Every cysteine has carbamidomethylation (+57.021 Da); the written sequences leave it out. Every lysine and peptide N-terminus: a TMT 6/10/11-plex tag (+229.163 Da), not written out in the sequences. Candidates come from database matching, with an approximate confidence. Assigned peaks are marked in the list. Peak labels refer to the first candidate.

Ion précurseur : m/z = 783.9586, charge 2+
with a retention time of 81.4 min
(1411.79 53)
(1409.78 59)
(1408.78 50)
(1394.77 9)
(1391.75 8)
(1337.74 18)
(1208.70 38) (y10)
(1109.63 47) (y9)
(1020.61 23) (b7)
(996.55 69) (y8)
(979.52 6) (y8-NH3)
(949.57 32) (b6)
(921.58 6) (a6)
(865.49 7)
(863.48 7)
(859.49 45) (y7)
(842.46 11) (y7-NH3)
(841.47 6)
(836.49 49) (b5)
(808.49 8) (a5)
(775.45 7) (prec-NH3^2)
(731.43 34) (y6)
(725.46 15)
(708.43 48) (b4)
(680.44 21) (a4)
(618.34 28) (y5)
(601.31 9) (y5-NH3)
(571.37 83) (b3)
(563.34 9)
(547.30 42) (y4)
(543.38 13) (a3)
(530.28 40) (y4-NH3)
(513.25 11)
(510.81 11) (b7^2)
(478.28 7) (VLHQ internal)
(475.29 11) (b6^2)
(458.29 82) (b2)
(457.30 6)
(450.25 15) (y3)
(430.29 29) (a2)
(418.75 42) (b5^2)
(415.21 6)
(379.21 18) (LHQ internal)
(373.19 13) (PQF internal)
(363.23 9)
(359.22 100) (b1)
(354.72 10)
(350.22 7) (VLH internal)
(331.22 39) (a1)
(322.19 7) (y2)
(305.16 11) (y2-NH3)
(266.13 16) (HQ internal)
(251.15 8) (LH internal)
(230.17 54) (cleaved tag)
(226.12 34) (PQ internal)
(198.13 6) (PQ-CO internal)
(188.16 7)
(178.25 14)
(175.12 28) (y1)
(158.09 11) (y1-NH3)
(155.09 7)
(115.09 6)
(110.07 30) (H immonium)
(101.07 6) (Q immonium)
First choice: EVLHQLAPQFR
ID confidence: near certain, 99%
Modified residues: only the fixed ones
Monoisotopic mass: 1565.8881 Da
Explained intensity: 80%
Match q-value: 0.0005
From protein: 4Fe-4S ferredoxin (Dhaf_0249, B8G0P8)
Location: 415-425
Observed mass: 1565.903 Da

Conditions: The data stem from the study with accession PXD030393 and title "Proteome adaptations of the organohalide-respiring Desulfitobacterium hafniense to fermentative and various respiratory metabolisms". The origin of the sample is Desulfitobacterium hafniense DCB-2. Sample conditions: strain: DCB-2; material: cells; extract: OFF-Gel peptide fraction; fraction: 09. Digestion was done with trypsin. Which instrument and fragmentation? Orbitrap Fusion Lumos and HCD.